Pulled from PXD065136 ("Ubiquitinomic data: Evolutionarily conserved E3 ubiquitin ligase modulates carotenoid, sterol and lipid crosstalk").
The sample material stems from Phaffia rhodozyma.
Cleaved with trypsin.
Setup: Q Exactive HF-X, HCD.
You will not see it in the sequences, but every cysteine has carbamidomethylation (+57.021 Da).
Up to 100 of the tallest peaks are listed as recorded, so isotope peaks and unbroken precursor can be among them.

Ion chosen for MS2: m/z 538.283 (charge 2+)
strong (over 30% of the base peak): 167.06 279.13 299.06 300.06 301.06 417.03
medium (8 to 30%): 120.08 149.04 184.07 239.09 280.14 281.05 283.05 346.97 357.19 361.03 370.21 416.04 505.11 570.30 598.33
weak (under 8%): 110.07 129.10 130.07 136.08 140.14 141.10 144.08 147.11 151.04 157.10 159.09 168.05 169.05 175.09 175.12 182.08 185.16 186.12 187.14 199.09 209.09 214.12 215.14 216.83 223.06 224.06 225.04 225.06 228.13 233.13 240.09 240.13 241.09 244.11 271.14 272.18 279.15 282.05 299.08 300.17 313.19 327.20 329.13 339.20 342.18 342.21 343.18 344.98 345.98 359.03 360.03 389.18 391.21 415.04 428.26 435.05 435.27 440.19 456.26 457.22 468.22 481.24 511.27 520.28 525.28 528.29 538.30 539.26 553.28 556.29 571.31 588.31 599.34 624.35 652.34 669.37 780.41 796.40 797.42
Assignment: IWGVNVQPY (prob. 99%)
Formula: C52H74N12O13 | Theoretical neutral mass: 1074.5498 Da | Protein: Serine hydroxymethyltransferase (A0A0F7SJC7) | Species: Phaffia rhodozyma
What each peak is:
| m/z | ion |
|---|---|
| 136.08 | Y immonium |
| 159.09 | W immonium |
| 182.08 | y1 |
| 271.14 | int GVN |
| 272.18 | a2 |
| 279.13 | y2 |
| 280.14 | y2+i |
| 300.17 | b2 |
| 313.19 | int VNV |
| 342.18 | int NVQ |
| 343.18 | int WGV |
| 357.19 | b3 |
| 370.21 | int GVNV |
| 389.18 | y3-H2O |
| 428.26 | a4 |
| 456.26 | b4 |
| 457.22 | int WGVN |
| 553.28 | b5-NH3 |
| 570.30 | b5 |
| 571.31 | b5+i |
| 652.34 | b6-NH3 |
| 669.37 | b6 |
| 780.41 | b7-NH3 |
| 797.42 | b7 |